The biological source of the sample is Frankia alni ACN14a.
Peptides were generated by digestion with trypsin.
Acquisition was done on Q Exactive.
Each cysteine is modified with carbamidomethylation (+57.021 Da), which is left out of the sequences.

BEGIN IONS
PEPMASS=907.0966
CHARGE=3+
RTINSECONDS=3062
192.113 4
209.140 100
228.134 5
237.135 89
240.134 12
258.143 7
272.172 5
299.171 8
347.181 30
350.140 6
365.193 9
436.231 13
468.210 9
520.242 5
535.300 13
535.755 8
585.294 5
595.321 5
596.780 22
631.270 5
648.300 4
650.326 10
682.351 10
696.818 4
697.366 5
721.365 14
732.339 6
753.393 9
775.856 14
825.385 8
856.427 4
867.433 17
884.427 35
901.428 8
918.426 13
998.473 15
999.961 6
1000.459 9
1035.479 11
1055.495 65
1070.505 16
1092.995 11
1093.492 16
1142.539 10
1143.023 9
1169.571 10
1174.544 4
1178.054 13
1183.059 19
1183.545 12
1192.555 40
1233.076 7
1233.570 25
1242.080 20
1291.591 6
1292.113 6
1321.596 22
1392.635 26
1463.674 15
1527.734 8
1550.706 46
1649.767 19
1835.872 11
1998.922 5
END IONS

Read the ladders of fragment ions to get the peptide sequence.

The precursor m/z of 907.0966 at charge 3+ translates to a neutral mass of 2718.268 Da.

The y-ion series, read from the C-terminus, with a start of 19.018 (water plus a proton):
y? 595.321: +576.303 = a gap of unknown composition
y? 682.351: +87.030 = S
y? 753.393: +71.042 = A
y? 867.433: +114.040 = N
y? 998.473: +131.040 = M
y? 1055.495: +57.022 = G
y? 1192.555: +137.060 = H
y? 1321.596: +129.041 = E
y? 1392.635: +71.039 = A
y? 1463.674: +71.039 = A
y? 1550.706: +87.032 = S
y? 1649.767: +99.061 = V
y? 1998.922: +349.155 = perhaps W + Y (order unknown)
Remaining mass between the last y ion and MH+: 720.35 = a gap of unknown composition

b series read N-terminus first; origin at a proton (1.007):
b2 237.135: +236.128 = perhaps H + V (order unknown)
b3 365.193: +128.058 = Q
b4 436.231: +71.038 = A
b5 535.300: +99.069 = V
b6 650.326: +115.026 = D
b7 721.365: +71.039 = A
b8 884.427: +163.062 = Y
b9 1070.505: +186.078 = W
b10 1169.571: +99.066 = V
b? 1527.734: +358.163 = a gap of unknown composition

Together the steps give <gap 236.128>QAVDAYWVSAAEHGMNAS<gap 576.303>, with each open stretch written as its mass.

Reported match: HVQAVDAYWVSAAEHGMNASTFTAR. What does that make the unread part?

Gap 236.128 -> HV (236.127)
Gap 576.303 -> TFTAR (576.302)
Calculated mass 2718.261 Da; observed 2718.268 Da.

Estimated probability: 99%
Peak annotations:
| m/z | ion |
|---|---|
| 209.140 | a2 |
| 237.135 | b2 |
| 1055.495 | y10 |
| 1550.706 | y15 |
| 1192.555 | y11 |
| 884.427 | b8 |
| 347.181 | b3-H2O |
| 1392.635 | y13 |
| 1233.570 | y23-NH3++ |
| 596.780 | y11++ |
| 1321.596 | y12 |
| 1242.080 | y23++ |
| 1649.767 | y16 |
| 867.433 | y8 |
| 1093.492 | y20++ M+1 |
| 1070.505 | b9 |
| 998.473 | y9 |
| 1463.674 | y14 |
| 775.856 | y15++ |
| 721.365 | b7 |
| 436.231 | b4 |
| 535.300 | b5 |
| 918.426 | y17++ |
| 1178.054 | y22++ |
| 240.134 | int. VSA-H2O |
| 1035.479 | y19++ |
| 1092.995 | y20++ |
| 1835.872 | y17 |
| 650.326 | b6 |
| 1169.571 | b10 |
| 682.351 | y6 |
| 1142.539 | y21++ |
| 1000.459 | y18++ M+1 |
| 365.193 | b3 |
| 753.393 | y7 |
| 535.755 | b9++ |
| 299.171 | int. VQA |
| 1527.734 | b14 |
| 901.428 | p-NH3+++ |
| 825.385 | y16++ |
| 1233.076 | y23-H2O++ |
| 258.143 | int. VSA |
| 732.339 | y14++ |
| 999.961 | y18++ |
| 228.134 | int. VQ |
| 585.294 | b10++ |
| 1998.922 | y18 |
| 595.321 | y5 |
| 1174.544 | y11-H2O |
| 856.427 | a8 |
| 696.818 | y13++ |